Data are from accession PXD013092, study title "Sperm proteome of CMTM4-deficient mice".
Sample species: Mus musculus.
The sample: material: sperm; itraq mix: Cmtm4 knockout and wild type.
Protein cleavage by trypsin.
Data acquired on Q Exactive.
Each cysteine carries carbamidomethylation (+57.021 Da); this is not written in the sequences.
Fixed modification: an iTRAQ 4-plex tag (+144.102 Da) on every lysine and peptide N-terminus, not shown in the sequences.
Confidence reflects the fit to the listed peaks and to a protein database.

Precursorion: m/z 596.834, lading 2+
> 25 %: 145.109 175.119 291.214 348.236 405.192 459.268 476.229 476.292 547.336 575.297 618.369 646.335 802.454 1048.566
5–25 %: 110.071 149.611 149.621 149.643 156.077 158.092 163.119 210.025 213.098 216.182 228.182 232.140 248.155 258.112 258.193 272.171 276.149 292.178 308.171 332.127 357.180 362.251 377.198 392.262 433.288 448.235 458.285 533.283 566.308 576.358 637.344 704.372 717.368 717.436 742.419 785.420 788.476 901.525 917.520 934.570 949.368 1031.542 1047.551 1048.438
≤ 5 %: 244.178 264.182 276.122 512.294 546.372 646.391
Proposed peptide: MEAVAAQGK (confident, 99%)
PTMs: only the fixed ones
Elemental formula: C45[13C]6H89N13[15N]2O15S
Calculated mass: 1191.6525 Da
Explained intensity: 62%
Cleavages seen: 8 of 8
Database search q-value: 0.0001
Fragment matches: cleaved tag = 145.109 | a1 = 248.155 | b1 = 276.149 | y1 = 291.214 | y2 = 348.236 | a2 = 377.198 | b2 = 405.192 | a3 = 448.235 | y3-H2O = 458.285 | y8²⁺ = 459.268 | b3 = 476.229 | y3 = 476.292 | y4 = 547.336 | b4 = 575.297 | y5 = 618.369 | b5 = 646.335 | b6 = 717.368 | y6 = 717.436 | y7 = 788.476 | y8 = 917.520